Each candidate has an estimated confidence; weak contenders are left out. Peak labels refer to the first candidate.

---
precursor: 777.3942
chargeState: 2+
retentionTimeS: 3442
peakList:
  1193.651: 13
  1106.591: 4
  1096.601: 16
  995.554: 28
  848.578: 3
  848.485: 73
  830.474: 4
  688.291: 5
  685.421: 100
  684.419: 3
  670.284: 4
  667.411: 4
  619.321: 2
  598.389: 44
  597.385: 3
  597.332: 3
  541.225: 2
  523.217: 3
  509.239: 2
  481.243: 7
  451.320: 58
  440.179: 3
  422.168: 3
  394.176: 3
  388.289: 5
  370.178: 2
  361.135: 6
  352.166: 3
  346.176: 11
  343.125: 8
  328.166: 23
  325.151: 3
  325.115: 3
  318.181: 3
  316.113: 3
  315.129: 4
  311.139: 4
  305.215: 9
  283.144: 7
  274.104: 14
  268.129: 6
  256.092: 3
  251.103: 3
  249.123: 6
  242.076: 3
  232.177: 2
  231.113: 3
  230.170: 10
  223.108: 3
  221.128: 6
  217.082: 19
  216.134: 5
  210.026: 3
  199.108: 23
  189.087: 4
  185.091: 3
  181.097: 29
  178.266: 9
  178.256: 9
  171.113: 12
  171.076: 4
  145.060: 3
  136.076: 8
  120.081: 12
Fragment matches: y3 685.421, y4 848.485, y1 451.320, y2 598.389, PT-18 internal 181.097, y5 995.554, PT internal 199.108, PTF-18 internal 328.166, b2 217.082, y6 1096.601, b3 274.104, y7 1193.651, imm(F) 120.081, PT-28 internal 171.113, PTF internal 346.176, tag ion 305.215, b4-18 343.125, imm(Y) 136.076, FY-28 internal 283.144, b4 361.135, TF-28 internal 221.128, TF internal 249.123, b7-18 688.291, y3-18 667.411, FY internal 311.139, y4-18 830.474, a2 189.087, b5-18 440.179, y7^2+ 597.332, TF-18 internal 231.113, GS internal 145.060, b3-18 256.092, YS internal 251.103, YS-28 internal 223.108, SP internal 185.091, PTFY internal 509.239, b6-18 541.225
Possible sequences:
  TDGSPTFYSFK[TMTpro] (0.99)
Modified residues: a TMTpro tag on K11; Chemical formula: C66[13C]7H105N13[15N]2O22; Calculated monoisotopic mass: 1552.7734 Da; Error: +0.3 ppm; Cleavages seen: 9 of 10; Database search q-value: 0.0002; Species: Mus musculus

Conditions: The sample material stems from Mus musculus. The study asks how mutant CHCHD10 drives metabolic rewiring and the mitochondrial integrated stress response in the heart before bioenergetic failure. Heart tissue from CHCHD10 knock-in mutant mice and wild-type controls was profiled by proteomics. Conditions of this sample: material: heart. Digestion of the proteins employed trypsin. Fragmentation: HCD; instrument: Orbitrap Fusion Lumos.